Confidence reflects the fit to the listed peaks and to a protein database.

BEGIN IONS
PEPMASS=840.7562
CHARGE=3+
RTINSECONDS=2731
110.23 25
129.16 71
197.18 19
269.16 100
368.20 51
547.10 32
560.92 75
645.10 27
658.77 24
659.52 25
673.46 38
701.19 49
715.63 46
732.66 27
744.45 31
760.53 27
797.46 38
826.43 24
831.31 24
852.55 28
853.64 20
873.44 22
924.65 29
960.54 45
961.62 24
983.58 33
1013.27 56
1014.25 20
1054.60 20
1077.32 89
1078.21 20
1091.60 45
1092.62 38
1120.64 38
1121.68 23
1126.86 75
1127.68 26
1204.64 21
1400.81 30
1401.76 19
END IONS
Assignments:
673.46	y5
744.45	y6 +A
873.44	y7 +E
960.54	y8 +S
1091.60	y9 +M
1204.64	y10 +L
1400.81	y12 +PV
701.19	y12++
1013.27	y18++
1077.32	y19++ +K
1126.86	y20++ +V
797.46	y21+++ +H
269.16	b2 +MH
368.20	b3 +V
983.58	b9
1120.64	b10 +H
560.92	b10++
658.77	b12++ +PV
715.63	b13++ +L
924.65	b17++
760.53	y13-H2O++
852.55	b8-H2O
110.23	immonium H
961.62	y8 13C
1092.62	y9 13C
1121.68	b10 13C
1401.76	y12 13C
Assignment: MHVKSEASLHPVLMSEAPWNTR (confidence 0.99)
Mods: none
Formula: C110H174N32O32S2
Mass error: +2.2 ppm
Intensity explained: 76%
Backbone bonds with an ion: 12 of 21
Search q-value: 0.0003
Source protein: Actin-like protein 6A (ACTL6A, O96019)
Residues: 109-130
Protein's organism: Homo sapiens
Observed mass: 2519.247 Da
Residues the ladder does not order: S5-L9, P11-V12, P18-R22

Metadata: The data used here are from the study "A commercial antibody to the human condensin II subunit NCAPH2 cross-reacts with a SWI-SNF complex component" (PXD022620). The sample was taken from Homo sapiens. Sample conditions: extract: on-bead tryptic digest of immunoprecipitate; method: Orbitrap Fusion. Protease used: trypsin. Fragmentation technique: HCD. Fragment tolerance: 0.5 m/z.